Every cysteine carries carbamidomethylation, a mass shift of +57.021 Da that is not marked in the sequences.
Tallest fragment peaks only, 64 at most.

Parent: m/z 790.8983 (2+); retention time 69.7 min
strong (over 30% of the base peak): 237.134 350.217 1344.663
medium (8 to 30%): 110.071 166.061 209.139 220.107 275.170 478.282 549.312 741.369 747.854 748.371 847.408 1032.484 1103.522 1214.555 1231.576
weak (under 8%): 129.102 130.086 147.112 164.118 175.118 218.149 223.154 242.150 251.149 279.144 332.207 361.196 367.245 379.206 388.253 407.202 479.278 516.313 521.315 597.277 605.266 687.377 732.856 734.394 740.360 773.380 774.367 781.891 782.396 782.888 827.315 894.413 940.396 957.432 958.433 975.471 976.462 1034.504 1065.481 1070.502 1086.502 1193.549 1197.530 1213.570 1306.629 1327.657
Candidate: VHLQAGQCGNQIGAK
How sure: 0.50
Competing matches: VHIQAGQCGNQIGAK, probability 0.50
These differ only by I and L, which have the same mass.
Neutral mass: 1579.782 Da
Annotated peaks for the leading candidate: y1 at 147.11, y2 at 218.15, y3 at 275.17, y4 at 388.25, y5 at 516.31, y7 at 687.38, y8 at 847.41, y9 at 975.47, y10 at 1032.48, y11 at 1103.52, y12 at 1231.58, y13 at 1344.66, y14++ at 741.37, b2 at 237.13, b3 at 350.22, b5 at 549.31, b7 at 734.39, b8 at 894.41, b10 at 1065.48, b11 at 1193.55, b11++ at 597.28, b12 at 1306.63, y1-H2O at 129.10, y1-NH3 at 130.09, y9-NH3 at 958.43, y11-NH3 at 1086.50, y12-NH3 at 1214.56, y14-NH3++ at 732.86, b3-H2O at 332.21, a2 at 209.14, a5 at 521.32, precursor-H2O++ at 781.89, precursor-NH3++ at 782.40, internal HL-CO at 223.15, internal LQ at 242.15, internal HL at 251.15, internal HLQ at 379.21, immonium H at 110.07

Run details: The sample was sourced from Homo sapiens. Recorded for this sample: material: glioblastoma cell line cells. Spectra were acquired by HCD fragmentation.